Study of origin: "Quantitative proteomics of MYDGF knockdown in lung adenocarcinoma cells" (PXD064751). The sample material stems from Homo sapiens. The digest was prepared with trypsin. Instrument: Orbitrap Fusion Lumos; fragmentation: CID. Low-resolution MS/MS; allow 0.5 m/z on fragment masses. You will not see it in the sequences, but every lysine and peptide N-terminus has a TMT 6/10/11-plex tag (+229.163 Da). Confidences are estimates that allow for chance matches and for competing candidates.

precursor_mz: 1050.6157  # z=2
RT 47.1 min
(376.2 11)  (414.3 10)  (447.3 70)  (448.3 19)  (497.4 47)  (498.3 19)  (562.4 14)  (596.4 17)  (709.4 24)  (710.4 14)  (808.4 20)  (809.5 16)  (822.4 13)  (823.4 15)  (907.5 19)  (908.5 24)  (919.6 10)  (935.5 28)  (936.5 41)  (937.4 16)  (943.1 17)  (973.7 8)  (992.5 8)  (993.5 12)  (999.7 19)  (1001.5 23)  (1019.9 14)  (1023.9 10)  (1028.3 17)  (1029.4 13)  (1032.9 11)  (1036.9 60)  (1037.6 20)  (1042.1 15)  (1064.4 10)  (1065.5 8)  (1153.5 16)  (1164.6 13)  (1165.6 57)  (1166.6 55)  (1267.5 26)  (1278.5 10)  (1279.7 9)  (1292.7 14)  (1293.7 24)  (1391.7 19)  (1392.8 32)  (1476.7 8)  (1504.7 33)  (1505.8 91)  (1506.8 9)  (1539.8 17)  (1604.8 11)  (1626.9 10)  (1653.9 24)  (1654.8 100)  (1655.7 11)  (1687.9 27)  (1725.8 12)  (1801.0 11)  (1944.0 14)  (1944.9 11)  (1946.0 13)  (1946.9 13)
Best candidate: ALT[Dehydrated]VPELTQQVFDAK
Chance of being right: 90%
Mods: dehydration on T3
Theoretical neutral mass: 2099.2032 Da
Error: +6.5 ppm
Intensity explained: 40%
Bond coverage: 12 of 14
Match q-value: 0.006
From protein: Tubulin beta chain (TUBB, P07437)
Taxon: Homo sapiens
Stretches of unproven order: A1-L2, P5-E6
Explained peaks: 376.2 = y_1; 414.3 = b_2; 447.3 = y_2; 448.3 = y_2 13C; 497.4 = b_3; 498.3 = b_3 13C; 562.4 = y_3; 596.4 = b_4; 709.4 = y_4; 710.4 = y_4 13C; 808.4 = y_5; 822.4 = b_6; 907.5 = a_7; 935.5 = b_7; 936.5 = y_6; 937.4 = y_6 13C; 1064.4 = y_7; 1065.5 = y_7 13C; 1164.6 = b_9; 1165.6 = y_8; 1292.7 = b_10; 1391.7 = b_11; 1504.7 = y_11; 1653.9 = b_13